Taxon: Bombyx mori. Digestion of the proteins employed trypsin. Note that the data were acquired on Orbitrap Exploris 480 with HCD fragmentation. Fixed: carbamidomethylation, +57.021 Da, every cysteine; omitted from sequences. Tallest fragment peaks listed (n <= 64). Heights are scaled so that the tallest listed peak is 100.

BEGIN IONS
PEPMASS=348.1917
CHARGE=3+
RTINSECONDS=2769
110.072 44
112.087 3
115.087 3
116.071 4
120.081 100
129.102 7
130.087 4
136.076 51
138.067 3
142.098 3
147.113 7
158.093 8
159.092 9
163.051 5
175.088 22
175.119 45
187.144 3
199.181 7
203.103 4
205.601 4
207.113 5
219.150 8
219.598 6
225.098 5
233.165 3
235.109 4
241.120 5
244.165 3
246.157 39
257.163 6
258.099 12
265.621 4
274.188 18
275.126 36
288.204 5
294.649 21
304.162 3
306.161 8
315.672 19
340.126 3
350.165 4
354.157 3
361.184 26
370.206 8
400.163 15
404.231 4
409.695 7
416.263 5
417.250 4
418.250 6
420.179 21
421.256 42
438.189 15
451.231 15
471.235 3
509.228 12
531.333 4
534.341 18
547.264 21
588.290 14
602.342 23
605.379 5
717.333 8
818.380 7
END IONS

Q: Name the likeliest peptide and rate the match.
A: HHYALFVR (99%)

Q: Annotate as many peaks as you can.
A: y(1) (175.119), y(2) (274.188), y(3) (421.256), y(4) (534.341), y(5) (605.379), b(2) (275.126), b(2) 2+ (138.067), b(3) (438.189), b(3) 2+ (219.598), b(4) (509.228), y(1)-NH3 (158.093), y(2)-NH3 (257.163), y(3)-NH3 (404.231), b(3)-H2O (420.179), int. YA-CO (207.113), int. YA (235.109), immonium H (110.072), immonium R-NH3 (112.087), immonium F (120.081), immonium Y (136.076)
Probably co-isolated: LLTEHFER (3+, m/z 348.85): y(2) (304.162), y(3) (451.231), y(4) (588.290), y(5) (717.333), y(6) (818.380)